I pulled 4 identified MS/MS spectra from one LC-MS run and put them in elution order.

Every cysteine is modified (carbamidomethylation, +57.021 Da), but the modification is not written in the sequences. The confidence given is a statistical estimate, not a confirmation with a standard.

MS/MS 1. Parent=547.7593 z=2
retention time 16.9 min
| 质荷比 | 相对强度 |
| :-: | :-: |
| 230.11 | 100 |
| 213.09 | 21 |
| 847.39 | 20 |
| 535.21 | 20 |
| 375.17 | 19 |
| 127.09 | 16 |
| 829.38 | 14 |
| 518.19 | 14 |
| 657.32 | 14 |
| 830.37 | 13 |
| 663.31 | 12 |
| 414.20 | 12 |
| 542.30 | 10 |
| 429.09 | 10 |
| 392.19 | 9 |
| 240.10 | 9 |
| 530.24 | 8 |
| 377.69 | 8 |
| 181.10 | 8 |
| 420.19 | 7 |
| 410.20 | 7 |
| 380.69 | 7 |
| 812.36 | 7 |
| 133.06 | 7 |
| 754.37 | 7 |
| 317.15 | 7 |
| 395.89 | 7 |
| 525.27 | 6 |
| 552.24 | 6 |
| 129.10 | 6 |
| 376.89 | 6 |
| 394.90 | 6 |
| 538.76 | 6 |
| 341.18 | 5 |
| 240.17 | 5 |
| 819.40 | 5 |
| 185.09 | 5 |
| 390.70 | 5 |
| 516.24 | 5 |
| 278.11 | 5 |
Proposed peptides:
  [Gln->pyro-Glu]-QQTPDKPSPN [99%]
Share of listed intensity explained: 61%
Backbone bonds with an ion: 8 of 9
Organism: Homo sapiens
Assigned peaks: 133.06 (y1), 185.09 (int PS), 213.09 (y2-NH3), 230.11 (y2), 240.10 (b2), 317.15 (y3), 341.18 (int PDK), 377.69 (y7(2+)), 380.69 (b7-H2O(2+)), 414.20 (y4), 420.19 (b4-H2O), 525.27 (y5-NH3), 535.21 (b5-H2O), 538.76 (p-H2O(2+)), 542.30 (y5), 657.32 (y6), 663.31 (b6-H2O), 754.37 (y7), 847.39 (b8-H2O)

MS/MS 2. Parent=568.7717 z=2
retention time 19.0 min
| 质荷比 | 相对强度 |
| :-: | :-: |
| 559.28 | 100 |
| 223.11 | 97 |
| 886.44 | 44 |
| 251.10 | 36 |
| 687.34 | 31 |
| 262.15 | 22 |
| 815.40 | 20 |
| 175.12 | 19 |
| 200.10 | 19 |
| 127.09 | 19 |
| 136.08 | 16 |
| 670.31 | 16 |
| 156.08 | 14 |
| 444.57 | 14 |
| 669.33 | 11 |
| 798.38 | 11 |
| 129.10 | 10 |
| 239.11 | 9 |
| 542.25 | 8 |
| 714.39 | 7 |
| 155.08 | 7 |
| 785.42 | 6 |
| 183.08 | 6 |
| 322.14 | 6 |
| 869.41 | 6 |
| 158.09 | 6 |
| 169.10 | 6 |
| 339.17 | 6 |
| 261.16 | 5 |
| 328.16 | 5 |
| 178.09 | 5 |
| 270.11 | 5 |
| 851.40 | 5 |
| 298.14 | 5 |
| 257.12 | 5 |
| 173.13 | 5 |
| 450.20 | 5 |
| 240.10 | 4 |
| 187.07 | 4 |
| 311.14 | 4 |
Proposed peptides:
  SYAQQPAESR [99%]
Share of listed intensity explained: 78%
Backbone bonds with an ion: 6 of 9
Organism: Homo sapiens
Assigned peaks: 136.08 (immonium Y), 158.09 (y1-NH3), 169.10 (int PA), 175.12 (y1), 200.10 (int AQ), 223.11 (a2), 251.10 (b2), 257.12 (int QQ), 262.15 (y2), 298.14 (int PAE), 322.14 (b3), 328.16 (int AQQ), 450.20 (b4), 542.25 (y5-NH3), 559.28 (y5), 669.33 (y6-H2O), 670.31 (y6-NH3), 687.34 (y6), 798.38 (y7-NH3), 815.40 (y7), 869.41 (y8-NH3), 886.44 (y8)

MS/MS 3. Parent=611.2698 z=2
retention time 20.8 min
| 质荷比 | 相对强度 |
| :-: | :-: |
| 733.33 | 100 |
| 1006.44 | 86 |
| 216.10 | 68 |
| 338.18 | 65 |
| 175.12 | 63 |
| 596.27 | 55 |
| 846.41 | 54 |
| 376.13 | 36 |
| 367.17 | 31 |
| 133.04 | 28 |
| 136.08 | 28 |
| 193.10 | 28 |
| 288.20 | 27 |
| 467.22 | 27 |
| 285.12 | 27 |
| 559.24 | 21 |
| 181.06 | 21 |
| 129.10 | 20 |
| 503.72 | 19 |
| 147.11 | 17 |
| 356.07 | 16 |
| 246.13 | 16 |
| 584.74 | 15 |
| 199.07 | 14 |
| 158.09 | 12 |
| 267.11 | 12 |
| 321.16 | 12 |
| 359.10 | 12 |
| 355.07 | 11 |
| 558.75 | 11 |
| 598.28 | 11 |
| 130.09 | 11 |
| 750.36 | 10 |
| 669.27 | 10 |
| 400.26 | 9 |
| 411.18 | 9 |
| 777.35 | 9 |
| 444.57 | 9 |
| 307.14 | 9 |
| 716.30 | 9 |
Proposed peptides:
  SQCLHEEYR [99%]
Share of listed intensity explained: 74%
Backbone bonds with an ion: 7 of 8
Organism: Homo sapiens
Assigned peaks: 133.04 (immonium C(cam)), 136.08 (immonium Y), 158.09 (y1-NH3), 175.12 (y1), 199.07 (b2-NH3), 216.10 (b2), 267.11 (int HE), 321.16 (y2-NH3), 338.18 (y2), 359.10 (b3-NH3), 367.17 (y5(2+)), 376.13 (b3), 411.18 (int CLH), 467.22 (y3), 503.72 (y7(2+)), 558.75 (y8-H2O(2+)), 559.24 (y8-NH3(2+)), 596.27 (y4), 716.30 (y5-NH3), 733.33 (y5), 846.41 (y6), 1006.44 (y7)

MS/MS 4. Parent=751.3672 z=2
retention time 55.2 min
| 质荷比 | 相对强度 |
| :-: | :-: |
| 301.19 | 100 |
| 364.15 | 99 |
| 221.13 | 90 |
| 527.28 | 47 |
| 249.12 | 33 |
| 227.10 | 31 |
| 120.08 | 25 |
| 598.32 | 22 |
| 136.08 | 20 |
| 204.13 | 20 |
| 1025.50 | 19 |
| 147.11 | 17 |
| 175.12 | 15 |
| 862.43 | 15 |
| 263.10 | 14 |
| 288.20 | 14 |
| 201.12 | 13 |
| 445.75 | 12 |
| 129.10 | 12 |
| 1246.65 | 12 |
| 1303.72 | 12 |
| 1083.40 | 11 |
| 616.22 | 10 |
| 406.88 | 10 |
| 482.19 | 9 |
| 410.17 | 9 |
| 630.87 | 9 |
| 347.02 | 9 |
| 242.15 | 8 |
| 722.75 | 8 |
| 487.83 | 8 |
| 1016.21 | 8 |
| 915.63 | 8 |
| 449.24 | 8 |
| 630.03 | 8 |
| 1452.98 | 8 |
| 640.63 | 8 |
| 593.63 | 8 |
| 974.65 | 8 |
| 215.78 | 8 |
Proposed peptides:
  TFDIYYTAPEPGK [99%]
Share of listed intensity explained: 70%
Backbone bonds with an ion: 9 of 12
Organism: Homo sapiens
Assigned peaks: 120.08 (immonium F), 129.10 (y1-H2O), 136.08 (immonium Y), 147.11 (y1), 204.13 (y2), 221.13 (a2), 227.10 (int PE), 249.12 (b2), 263.10 (int FD), 301.19 (y3), 364.15 (b3), 527.28 (y5), 598.32 (y6), 862.43 (y8), 1025.50 (y9)

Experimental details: Species: Homo sapiens. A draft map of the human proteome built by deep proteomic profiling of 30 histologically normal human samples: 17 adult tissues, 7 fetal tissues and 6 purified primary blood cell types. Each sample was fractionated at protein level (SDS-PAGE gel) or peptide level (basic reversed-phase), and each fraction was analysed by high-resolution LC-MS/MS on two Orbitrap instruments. Experimental condition: clinical group: histologically normal; time: adult; material: heart; extract: basic reversed-phase peptide fractionation; method: basic reversed-phase fractionation, LTQ Orbitrap Elite; fraction: 14. Fragmentation was done with HCD.